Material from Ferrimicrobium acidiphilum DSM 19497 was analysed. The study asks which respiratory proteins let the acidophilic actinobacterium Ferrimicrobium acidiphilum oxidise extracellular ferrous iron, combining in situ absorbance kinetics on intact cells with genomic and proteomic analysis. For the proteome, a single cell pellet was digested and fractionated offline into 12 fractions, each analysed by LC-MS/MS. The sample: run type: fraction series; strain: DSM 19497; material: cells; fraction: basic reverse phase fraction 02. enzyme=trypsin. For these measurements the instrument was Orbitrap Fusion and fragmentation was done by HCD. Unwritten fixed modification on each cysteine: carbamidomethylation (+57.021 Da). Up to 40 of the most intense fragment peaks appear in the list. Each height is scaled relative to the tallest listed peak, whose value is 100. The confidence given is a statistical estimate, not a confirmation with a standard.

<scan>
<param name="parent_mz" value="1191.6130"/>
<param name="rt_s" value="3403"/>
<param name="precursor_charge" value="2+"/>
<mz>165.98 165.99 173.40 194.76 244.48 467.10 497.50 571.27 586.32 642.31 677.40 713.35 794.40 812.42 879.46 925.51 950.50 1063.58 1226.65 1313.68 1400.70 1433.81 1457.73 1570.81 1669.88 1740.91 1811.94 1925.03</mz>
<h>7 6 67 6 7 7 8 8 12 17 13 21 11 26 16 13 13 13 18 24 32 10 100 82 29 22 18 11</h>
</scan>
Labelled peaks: y5 at 677.40, y7 at 879.46, y8 at 950.50, y9 at 1063.58, y10 at 1226.65, y11 at 1313.68, y12 at 1400.70, y13 at 1457.73, y14 at 1570.81, y15 at 1669.88, y16 at 1740.91, y17 at 1811.94, y18 at 1925.03, b6 at 571.27, b7 at 642.31, b8 at 713.35, b9 at 812.42, b10 at 925.51, b9-H2O at 794.40
Hits:
  EAAGELAAVLGSSYLASDLFELR, firm
Mods: none | Formula: C106H168N26O36 | Theoretical neutral mass: 2381.2115 Da | Error: -0.0 ppm | Backbone bonds with an ion: 13 of 22 | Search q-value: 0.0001 | Species: Ferrimicrobium acidiphilum | Precursor neutral mass: 2381.211 Da